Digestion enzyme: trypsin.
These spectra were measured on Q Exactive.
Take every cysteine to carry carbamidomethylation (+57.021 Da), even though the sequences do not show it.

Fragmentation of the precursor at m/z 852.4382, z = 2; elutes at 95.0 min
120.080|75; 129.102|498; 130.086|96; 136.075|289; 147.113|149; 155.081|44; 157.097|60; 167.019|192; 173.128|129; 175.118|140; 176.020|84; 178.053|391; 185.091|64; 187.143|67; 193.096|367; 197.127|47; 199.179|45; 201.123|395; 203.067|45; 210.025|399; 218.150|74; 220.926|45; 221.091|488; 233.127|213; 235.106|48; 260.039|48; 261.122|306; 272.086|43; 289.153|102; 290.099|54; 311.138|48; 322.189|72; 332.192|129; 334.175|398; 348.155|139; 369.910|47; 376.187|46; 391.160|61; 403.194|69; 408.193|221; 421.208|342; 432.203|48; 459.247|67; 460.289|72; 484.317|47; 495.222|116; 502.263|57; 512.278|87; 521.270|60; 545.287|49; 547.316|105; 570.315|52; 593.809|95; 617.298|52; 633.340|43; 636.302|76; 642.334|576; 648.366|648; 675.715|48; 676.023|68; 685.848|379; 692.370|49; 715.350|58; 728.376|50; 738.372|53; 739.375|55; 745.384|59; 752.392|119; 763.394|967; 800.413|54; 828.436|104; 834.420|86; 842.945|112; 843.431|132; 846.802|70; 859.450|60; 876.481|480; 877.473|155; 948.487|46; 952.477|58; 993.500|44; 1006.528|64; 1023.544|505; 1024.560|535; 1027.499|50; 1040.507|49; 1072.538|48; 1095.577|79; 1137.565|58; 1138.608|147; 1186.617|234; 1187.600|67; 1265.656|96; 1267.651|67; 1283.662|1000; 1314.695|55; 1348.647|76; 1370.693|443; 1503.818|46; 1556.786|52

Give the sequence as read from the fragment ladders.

Precursor m/z 852.4382 at 2+ works out to 1702.862 Da neutral mass.

y-ion ladder, read starting at the C-terminus, from H2O plus a proton (19.018):
y1 147.113: +128.095 = K
y3 332.192: +185.079 = maybe A + N, or G + Q; order not shown
y4 460.289: +128.097 = K
y5 547.316: +87.027 = S
y6 648.366: +101.050 = T
y7 763.394: +115.028 = a gap consistent with D
y8 876.481: +113.087 = L/I
y9 1023.544: +147.063 = F
y10 1186.617: +163.073 = Y
y11 1283.662: +97.045 = P
y12 1370.693: +87.031 = S
Subtracting the last y ion from MH+: 333.18 = an unassigned stretch

We read the b series from the N-terminus, starting from a proton (1.007):
b2 221.091: +220.084 = maybe G + Y; order not shown
b3 334.175: +113.084 = L/I
b4 421.208: +87.033 = S

Partial sequence: (220.084 Da)LSPYFL(115.028 Da)TSK(185.079 Da)K. Read L as L or I.

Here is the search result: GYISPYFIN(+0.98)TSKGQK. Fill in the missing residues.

GY accounts for the 220.084 gap (calc. 220.085).
N(+0.98) accounts for the 115.028 gap (calc. 115.027).
GQ accounts for the 185.079 gap (calc. 185.080).
Its calculated mass is 1702.857 Da, and the precursor gives 1702.862.

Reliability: 0.99
Peaks accounted for: 1283.662: y11, 763.394: y7, 648.366: y6, 642.334: y11^2, 1023.544: y9, 129.102: y1-H2O, 221.091: b2, 876.481: y8, 1370.693: y12, 334.175: b3, 201.123: int IS, 685.848: y12^2, 193.096: a2, 421.208: b4, 261.122: int PY, 136.075: immonium Y, 1186.617: y10, 408.193: int PYF, 233.127: int PY-CO, 147.113: y1, 348.155: int SPY, 843.431: parent-H2O^2, 173.128: int IS-CO, 332.192: y3, 495.222: int SPYF, 547.316: y5, 130.086: y1-NH3, 1265.656: y11-H2O, 593.809: y10^2, 512.278: y9^2, 636.302: int PYFIN(+0.98), 120.080: immonium F, 460.289: y4, 403.194: b4-H2O, 1006.528: y9-NH3, 185.091: int SP, 859.450: y8-NH3, 157.097: int SP-CO, 745.384: y7-H2O, 715.350: b13^2, 311.138: int YF, 376.187: int FIN(+0.98)